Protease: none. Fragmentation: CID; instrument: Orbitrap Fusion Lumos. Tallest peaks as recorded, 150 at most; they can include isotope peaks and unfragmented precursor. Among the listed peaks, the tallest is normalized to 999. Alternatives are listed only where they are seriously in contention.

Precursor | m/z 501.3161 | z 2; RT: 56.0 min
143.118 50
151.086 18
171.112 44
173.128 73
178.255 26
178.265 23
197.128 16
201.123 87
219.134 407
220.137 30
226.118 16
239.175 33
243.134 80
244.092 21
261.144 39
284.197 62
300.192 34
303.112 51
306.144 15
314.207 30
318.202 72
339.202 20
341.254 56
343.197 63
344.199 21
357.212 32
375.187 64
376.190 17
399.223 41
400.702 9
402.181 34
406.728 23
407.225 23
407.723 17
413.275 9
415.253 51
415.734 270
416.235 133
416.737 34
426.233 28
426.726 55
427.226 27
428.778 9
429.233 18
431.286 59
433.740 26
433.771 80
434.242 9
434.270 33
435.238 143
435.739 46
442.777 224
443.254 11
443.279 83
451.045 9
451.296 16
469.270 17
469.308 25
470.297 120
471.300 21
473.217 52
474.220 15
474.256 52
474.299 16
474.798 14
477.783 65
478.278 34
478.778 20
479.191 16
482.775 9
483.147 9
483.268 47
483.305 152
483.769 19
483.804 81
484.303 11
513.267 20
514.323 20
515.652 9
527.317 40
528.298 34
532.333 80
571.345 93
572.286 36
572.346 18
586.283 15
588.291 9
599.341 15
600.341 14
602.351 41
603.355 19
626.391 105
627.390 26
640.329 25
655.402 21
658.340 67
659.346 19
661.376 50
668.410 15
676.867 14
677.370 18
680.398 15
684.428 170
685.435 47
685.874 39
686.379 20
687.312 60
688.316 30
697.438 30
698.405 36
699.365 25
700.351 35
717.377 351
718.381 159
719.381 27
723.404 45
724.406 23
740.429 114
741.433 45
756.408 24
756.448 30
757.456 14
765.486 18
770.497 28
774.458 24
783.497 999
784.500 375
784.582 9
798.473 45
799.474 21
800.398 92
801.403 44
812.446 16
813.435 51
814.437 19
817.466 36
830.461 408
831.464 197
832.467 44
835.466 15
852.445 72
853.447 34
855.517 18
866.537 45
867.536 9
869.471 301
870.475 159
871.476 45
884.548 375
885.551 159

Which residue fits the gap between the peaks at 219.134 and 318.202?
The gap amounts to 99.068; the matching residue is valine (V) at residue mass 99.068.

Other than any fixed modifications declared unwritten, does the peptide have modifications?
Nope.

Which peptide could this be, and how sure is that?
KVLETLVTV
Certainty: firm

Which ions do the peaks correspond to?
201.123	y_2-H2O
219.134	y_2
220.137	y_2 M+1
243.134	internal LE
300.192	y_3-H2O
314.207	internal TLV
318.202	y_3
341.254	b_3
413.275	y_4-H2O
415.253	internal TLVT
431.286	y_4
433.771	b_8-H2O++
434.270	b_8-H2O++ M+1
442.777	b_8++
443.279	b_8++ M+1
470.297	b_4
471.300	b_4 M+1
514.323	y_5-H2O
532.333	y_5
571.345	b_5
572.346	b_5 M+1
661.376	y_6
684.428	b_6
685.435	b_6 M+1
756.448	y_7-H2O
757.456	y_7-H2O M+1
765.486	b_7-H2O
774.458	y_7
783.497	b_7
784.500	b_7 M+1
855.517	y_8-H2O
866.537	b_8-H2O
867.536	b_8-H2O M+1
884.548	b_8
885.551	b_8 M+1
Apparently also in the isolation window: GLIDKVNEL [z=2] - b_2 171.112, y_2 261.144, b_3 284.197, y_3 375.187, b_4 399.223, y_4 474.256, b_5 527.317, y_5 602.351, b_6 626.391, y_6 717.377, b_7 740.429, y_7 830.461, b_8 869.471